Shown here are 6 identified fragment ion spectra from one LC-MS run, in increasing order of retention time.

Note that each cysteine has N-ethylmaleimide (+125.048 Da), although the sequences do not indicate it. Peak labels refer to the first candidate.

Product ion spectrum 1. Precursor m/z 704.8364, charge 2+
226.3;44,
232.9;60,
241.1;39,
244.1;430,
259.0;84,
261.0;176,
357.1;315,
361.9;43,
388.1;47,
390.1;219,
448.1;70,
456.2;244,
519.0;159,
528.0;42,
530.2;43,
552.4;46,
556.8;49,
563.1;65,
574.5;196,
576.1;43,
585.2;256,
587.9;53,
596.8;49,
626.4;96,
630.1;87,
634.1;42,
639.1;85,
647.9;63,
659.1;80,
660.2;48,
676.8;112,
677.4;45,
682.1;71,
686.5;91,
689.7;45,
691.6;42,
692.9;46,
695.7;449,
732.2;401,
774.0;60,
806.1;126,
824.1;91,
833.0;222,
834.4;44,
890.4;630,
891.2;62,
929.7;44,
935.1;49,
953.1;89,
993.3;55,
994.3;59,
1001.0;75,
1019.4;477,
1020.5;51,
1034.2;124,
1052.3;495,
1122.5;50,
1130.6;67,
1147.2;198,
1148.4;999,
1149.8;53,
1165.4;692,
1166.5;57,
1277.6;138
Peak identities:
mz,ion
244.1,y2
357.1,y3
456.2,y4
585.2,y5
732.2,y6
890.4,y8
1019.4,y9
1148.4,y10
1277.6,y11
639.1,y11²⁺
261.0,b2
390.1,b3
519.0,b4
576.1,b5
824.1,b7
953.1,b8
1052.3,b9
1165.4,b10
659.1,b6-H2O
806.1,b7-H2O
935.1,b8-H2O
1034.2,b9-H2O
1147.2,b10-H2O
232.9,a2
361.9,a3
695.7,precursor-H2O²⁺
891.2,y8 M+1
1020.5,y9 M+1
1166.5,b10 M+1
Putative peptide: MEEEGTFEVLPK
Est. probability: 99%
Elemental formula: C62H97N13O22S
Precursor mass error: -0.7 ppm
Explained intensity: 76%

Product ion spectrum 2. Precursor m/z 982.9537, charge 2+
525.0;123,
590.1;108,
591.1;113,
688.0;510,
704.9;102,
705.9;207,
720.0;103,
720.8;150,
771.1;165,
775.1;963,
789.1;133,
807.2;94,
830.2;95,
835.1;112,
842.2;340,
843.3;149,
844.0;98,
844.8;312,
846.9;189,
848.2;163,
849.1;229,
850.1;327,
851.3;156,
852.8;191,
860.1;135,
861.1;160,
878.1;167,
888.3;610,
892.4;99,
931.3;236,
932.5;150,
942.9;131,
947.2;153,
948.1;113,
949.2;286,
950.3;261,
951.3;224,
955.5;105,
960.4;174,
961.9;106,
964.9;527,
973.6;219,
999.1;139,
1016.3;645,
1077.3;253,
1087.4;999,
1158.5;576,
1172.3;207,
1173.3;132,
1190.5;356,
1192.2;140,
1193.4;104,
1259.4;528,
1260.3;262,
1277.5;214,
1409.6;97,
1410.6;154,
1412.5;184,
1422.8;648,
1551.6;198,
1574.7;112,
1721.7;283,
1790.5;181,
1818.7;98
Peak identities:
mz,ion
688.0,y6
775.1,y7
888.3,y8
1016.3,y9
1087.4,y10
1158.5,y11
1259.4,y12
1422.8,y13
1551.6,y14
1721.7,y16
807.2,b7
878.1,b8
949.2,b9
1077.3,b10
1190.5,b11
1277.5,b12
1818.7,b17
525.0,b5-H2O
789.1,b7-H2O
931.3,b9-H2O
1172.3,b11-H2O
861.1,b8-NH3 or y16²⁺
932.5,b9-H2O M+1
1173.3,b11-H2O M+1
1260.3,y12 M+1
Putative peptide: ENGLEYTAAQISCANGAK
Est. probability: 99%
Elemental formula: C82H129N23O31S
Precursor mass error: -0.9 ppm
Explained intensity: 57%

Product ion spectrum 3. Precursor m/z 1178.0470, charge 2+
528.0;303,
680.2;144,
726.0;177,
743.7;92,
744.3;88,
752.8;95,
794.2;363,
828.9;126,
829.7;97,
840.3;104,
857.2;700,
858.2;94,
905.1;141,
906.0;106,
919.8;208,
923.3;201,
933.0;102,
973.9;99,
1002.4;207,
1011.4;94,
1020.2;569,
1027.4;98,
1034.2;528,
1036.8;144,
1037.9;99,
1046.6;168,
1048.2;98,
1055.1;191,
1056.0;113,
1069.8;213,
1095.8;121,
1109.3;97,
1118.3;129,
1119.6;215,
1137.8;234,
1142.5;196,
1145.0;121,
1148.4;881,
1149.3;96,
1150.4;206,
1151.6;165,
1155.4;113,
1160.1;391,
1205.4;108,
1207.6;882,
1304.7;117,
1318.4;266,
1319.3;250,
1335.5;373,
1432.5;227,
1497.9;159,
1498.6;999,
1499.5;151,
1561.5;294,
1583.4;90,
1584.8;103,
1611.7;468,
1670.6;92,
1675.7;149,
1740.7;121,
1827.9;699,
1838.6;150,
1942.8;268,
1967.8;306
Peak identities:
mz,ion
680.2,y6
794.2,y7
923.3,y8
1150.4,y10
1207.6,y11
1335.5,y12
1498.6,y13
1611.7,y14
1740.7,y15
1827.9,y16
1942.8,y17
1109.3,y19²⁺
528.0,b4
744.3,b6
857.2,b7
1020.2,b8
1148.4,b9
1205.4,b10
1432.5,b12
1561.5,b13
1675.7,b14
1838.6,b15
1967.8,b16
726.0,b6-H2O
840.3,b7-NH3
1002.4,b8-H2O
858.2,b7 M+1
1149.3,b9 M+1
1151.6,y10 M+1
1499.5,y13 M+1
Putative peptide: HQFDSEIYQGNLENYEAAVK
Est. probability: 99%
Elemental formula: C104H151N27O36
Precursor mass error: -0.9 ppm
Explained intensity: 64%

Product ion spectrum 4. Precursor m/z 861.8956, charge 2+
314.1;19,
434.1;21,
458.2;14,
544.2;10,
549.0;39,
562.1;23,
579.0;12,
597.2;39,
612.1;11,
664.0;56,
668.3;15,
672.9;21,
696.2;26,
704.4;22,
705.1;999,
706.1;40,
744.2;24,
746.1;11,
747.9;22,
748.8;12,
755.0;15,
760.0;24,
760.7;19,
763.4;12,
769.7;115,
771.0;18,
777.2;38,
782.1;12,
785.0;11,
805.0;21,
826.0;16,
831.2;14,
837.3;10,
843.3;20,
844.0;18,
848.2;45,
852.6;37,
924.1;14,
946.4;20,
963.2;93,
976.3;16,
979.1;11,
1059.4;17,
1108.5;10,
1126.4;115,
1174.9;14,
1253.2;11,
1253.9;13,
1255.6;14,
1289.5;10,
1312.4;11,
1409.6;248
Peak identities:
mz,ion
434.1,y3
549.0,y4
664.0,y5
777.2,y6
848.2,y7
963.2,y8
1126.4,y9
1409.6,y12
705.1,y12²⁺
769.7,y13²⁺
597.2,b6
696.2,y12-H2O²⁺
852.6,precursor-H2O²⁺
Putative peptide: LAEPGEYDALDDTWK
Est. probability: 99%
Elemental formula: C77H111N17O28
Precursor mass error: -1.0 ppm
Explained intensity: 75%

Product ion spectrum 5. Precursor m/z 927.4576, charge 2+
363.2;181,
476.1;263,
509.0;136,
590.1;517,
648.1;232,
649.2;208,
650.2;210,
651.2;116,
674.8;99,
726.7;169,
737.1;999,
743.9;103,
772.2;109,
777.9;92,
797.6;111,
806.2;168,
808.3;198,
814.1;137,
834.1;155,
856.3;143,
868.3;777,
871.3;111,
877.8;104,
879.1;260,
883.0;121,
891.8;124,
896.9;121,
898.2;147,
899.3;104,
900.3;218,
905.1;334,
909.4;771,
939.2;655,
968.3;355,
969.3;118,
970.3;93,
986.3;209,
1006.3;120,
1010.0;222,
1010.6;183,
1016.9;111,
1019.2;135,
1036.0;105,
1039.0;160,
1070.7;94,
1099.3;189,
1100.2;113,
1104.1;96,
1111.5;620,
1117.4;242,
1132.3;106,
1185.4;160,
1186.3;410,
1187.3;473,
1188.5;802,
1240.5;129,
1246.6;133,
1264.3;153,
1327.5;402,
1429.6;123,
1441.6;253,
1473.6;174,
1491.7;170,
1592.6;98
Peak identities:
mz,ion
363.2,y3
476.1,y4
590.1,y5
737.1,y6
868.3,y7
939.2,y8
1111.5,y10
1240.5,y11
1327.5,y12
1441.6,y13
777.9,y14²⁺
806.2,y15²⁺
986.3,b10
1117.4,b11
1264.3,b12
1491.7,b14
1592.6,b15
898.2,b9-NH3
968.3,b10-H2O
1473.6,b14-H2O
899.3,b9-NH3 M+1
Putative peptide: ELGLNSETAAMFNITSR
Est. probability: 99%
Elemental formula: C78H128N22O28S
Precursor mass error: +0.9 ppm
Explained intensity: 45%

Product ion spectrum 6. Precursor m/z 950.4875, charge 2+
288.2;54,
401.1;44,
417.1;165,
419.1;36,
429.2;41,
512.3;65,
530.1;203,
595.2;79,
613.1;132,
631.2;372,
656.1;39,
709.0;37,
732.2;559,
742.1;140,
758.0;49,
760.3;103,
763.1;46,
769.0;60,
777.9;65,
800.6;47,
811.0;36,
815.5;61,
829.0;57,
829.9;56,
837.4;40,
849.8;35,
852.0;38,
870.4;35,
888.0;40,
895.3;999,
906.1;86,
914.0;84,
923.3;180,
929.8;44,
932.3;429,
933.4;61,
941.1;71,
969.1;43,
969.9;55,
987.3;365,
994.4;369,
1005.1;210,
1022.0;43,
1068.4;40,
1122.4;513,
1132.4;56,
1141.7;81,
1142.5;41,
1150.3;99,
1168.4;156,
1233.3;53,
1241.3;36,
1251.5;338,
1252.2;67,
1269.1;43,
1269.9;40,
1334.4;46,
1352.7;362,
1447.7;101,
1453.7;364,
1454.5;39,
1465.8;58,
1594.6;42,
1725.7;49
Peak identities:
mz,ion
288.2,y2
417.1,y3
631.2,y5
732.2,y6
895.3,y7
994.4,y8
1122.4,y9
1251.5,y10
1352.7,y11
1453.7,y12
906.1,b8
1168.4,b10
1725.7,b15
512.3,y4-H2O
613.1,y5-H2O
760.3,b7-H2O
987.3,b9-H2O
1150.3,b10-H2O
1594.6,b14-H2O
419.1,a4
530.1,b5-H2O or y4
Putative peptide: ELGFTTEQVYTTLELR
Est. probability: 99%
Elemental formula: C85H134N20O29
Precursor mass error: -1.1 ppm
Explained intensity: 65%

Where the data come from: Cleaved with trypsin. The fragmentation method was CID, and the measurements were made on Orbitrap Fusion Lumos. The fragment scans are low resolution (about ±0.5 m/z).